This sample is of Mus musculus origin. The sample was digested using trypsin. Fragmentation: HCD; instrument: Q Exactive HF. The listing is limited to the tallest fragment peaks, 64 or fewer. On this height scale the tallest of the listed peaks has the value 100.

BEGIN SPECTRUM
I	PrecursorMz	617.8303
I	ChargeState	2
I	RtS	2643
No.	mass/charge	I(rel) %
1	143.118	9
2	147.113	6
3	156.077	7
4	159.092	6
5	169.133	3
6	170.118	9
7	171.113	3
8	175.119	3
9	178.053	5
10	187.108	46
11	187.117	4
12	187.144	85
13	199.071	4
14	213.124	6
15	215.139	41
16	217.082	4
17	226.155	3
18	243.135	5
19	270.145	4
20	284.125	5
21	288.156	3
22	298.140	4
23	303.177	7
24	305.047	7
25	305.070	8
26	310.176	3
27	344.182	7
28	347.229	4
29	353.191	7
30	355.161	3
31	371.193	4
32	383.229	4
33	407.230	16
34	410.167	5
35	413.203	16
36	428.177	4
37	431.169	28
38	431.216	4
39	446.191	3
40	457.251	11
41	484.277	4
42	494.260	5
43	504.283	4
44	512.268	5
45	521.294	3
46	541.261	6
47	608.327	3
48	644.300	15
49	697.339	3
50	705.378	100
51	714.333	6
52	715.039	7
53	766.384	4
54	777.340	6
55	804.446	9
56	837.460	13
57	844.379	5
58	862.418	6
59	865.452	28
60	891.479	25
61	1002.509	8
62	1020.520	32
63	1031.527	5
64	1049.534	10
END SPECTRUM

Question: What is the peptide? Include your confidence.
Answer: TLESVPSSSSIK
Match confidence: 99%

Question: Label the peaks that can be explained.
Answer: 705.378 = y_7; 187.144 = a_2; 187.108 = internal SV; 215.139 = b_2; 1020.520 = y_10; 891.479 = y_9; 413.203 = b_4-H2O; 804.446 = y_8; 1002.509 = y_10-H2O; 353.191 = y_7++; 344.182 = b_3; 147.113 = y_1; 243.135 = internal LE; 512.268 = b_5-H2O; 270.145 = internal SSI-H2O; 217.082 = internal ES; 347.229 = y_3; 371.193 = internal SVPS; 431.216 = b_4; 199.071 = internal ES-H2O; 288.156 = internal SSI; 446.191 = internal PSSSS; 608.327 = y_6; 521.294 = y_5

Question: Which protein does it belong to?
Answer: Adamts3 protein (Adamts3, B2RY45), residues 1141 to 1152.